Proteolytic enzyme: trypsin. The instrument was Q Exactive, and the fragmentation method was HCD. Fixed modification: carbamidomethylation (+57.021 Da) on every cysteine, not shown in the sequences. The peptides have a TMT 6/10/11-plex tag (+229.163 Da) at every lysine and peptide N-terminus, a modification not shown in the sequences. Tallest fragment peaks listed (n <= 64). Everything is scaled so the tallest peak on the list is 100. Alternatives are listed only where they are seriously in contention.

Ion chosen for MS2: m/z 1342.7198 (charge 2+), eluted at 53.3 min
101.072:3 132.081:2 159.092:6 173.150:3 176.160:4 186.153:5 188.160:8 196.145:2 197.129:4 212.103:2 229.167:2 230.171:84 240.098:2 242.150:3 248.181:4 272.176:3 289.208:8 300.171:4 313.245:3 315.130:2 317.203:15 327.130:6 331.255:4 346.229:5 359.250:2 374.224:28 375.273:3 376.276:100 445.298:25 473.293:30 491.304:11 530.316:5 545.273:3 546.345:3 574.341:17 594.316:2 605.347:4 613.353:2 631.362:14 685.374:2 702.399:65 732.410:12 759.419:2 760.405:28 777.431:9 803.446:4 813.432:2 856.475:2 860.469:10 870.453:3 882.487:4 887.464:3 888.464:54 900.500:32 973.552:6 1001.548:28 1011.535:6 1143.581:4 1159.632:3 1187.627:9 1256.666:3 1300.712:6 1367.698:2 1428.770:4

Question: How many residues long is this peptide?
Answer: 20 residues long.

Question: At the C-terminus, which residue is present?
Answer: Lysine, i.e. K.

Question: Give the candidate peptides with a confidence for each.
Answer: SGVTGEQIWLQINEPTPNDK
ID confidence: firm

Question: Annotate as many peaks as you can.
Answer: [(376.276, "y1"), (491.304, "y2"), (605.347, "y3"), (702.399, "y4"), (803.446, "y5"), (900.500, "y6"), (1143.581, "y8"), (1256.666, "y9"), (317.203, "b1"), (374.224, "b2"), (473.293, "b3"), (574.341, "b4"), (631.362, "b5"), (760.405, "b6"), (888.464, "b7"), (1001.548, "b8"), (1187.627, "b9"), (1300.712, "b10"), (1428.770, "b11"), (359.250, "y1-NH3"), (685.374, "y4-NH3"), (882.487, "y6-H2O"), (1011.535, "y7-H2O"), (1367.698, "y10-NH3"), (613.353, "b5-H2O"), (870.453, "b7-H2O"), (289.208, "a1"), (346.229, "a2"), (445.298, "a3"), (546.345, "a4"), (732.410, "a6"), (860.469, "a7"), (973.552, "a8"), (1159.632, "a9"), (212.103, "internal PN"), (242.150, "internal QI"), (272.176, "internal IW-CO"), (300.171, "internal IW"), (315.130, "internal GEQ"), (327.130, "internal PND"), (101.072, "Q immonium"), (159.092, "W immonium"), (230.171, "cleaved tag")]